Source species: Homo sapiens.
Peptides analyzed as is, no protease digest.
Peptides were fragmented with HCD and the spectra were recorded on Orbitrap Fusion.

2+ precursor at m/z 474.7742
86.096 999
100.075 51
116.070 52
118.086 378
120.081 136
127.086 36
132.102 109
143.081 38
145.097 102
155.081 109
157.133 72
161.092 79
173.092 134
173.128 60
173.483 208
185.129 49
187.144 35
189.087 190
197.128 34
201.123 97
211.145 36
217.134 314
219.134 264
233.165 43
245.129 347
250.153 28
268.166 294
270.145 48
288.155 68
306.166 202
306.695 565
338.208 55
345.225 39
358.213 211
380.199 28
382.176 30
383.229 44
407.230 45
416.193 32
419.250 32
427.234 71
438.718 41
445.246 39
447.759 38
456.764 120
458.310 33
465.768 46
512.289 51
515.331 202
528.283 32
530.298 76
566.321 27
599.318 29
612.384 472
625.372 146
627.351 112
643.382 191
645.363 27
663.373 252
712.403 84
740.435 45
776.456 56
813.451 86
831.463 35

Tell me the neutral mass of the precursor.
The expression (m/z − 1.00728) × 2 evaluates to 947.534 Da.

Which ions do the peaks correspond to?
86.096 immonium L/I, 100.075 y1-H2O, 118.086 y1, 120.081 immonium F, 145.097 a2, 155.081 b2-H2O, 161.092 int. ST-CO, 173.092 b2, 189.087 int. ST, 201.123 y2-H2O, 211.145 int. LP, 217.134 int. PF-CO, 219.134 y2, 245.129 int. PF, 268.166 b3-H2O, 288.155 y3-H2O, 306.166 y3, 358.213 int. LPF, 383.229 b4, 419.250 y4, 445.246 int. PFLS, 465.768 prec-H2O++, 512.289 b5-H2O, 530.298 b5, 566.321 y5, 625.372 b6-H2O, 643.382 b6, 645.363 y6-H2O, 663.373 y6, 712.403 b7-H2O, 776.456 y7, 813.451 b8-H2O, 831.463 b8

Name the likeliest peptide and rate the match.
- ATLPFLSTV	confident